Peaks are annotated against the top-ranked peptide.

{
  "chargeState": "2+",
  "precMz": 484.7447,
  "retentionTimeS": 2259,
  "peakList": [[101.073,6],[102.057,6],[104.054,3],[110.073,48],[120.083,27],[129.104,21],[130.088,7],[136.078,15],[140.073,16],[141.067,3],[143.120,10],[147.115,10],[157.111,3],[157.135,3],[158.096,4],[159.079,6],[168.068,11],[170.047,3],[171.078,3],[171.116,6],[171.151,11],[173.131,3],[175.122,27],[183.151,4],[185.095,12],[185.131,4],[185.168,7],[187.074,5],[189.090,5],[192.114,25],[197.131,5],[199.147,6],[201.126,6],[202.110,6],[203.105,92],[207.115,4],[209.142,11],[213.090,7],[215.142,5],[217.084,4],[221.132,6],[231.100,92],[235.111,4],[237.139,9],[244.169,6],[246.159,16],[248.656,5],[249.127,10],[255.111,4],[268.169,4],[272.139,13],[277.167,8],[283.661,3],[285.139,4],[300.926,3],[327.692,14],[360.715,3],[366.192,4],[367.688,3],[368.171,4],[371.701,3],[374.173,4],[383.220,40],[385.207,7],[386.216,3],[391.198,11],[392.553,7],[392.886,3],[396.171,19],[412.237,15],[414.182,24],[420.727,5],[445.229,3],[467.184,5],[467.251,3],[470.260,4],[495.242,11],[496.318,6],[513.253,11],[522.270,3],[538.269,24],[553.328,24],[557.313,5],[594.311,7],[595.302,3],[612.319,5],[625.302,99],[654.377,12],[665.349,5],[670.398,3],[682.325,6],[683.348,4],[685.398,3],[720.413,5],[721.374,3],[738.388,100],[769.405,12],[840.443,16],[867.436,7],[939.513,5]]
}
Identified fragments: 102.057 immonium E, 120.083 immonium F, 157.111 y1-H2O, 158.096 y1-NH3, 173.131 internal IS-CO, 175.122 y1, 189.090 internal SE-CO, 201.126 internal IS, 203.105 a2, 207.115 internal SF-CO, 213.090 b2-H2O, 217.084 internal SE, 231.100 b2, 235.111 internal SF, 374.173 y3-NH3, 391.198 y3, 538.269 y4, 625.302 y5, 738.388 y6, 867.436 y7
Peptide matches:
1. TEISFSER, 99%
Elemental formula: C41H65N11O16
Error: +14.2 ppm
Backbone bonds with an ion: 6 of 7
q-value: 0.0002
Source protein: HPr kinase/phosphorylase (hprK, A0AAW9JVU7)

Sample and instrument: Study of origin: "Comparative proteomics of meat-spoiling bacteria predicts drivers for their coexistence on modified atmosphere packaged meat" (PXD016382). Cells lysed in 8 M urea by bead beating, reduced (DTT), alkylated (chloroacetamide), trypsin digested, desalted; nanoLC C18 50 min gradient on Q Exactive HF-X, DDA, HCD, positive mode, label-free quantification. Recorded for this sample: material: bacterial cells; medium: meat simulation medium; time: exponential growth phase. Proteolysis was carried out with trypsin. MS/MS on Q Exactive HF-X, fragmentation by HCD.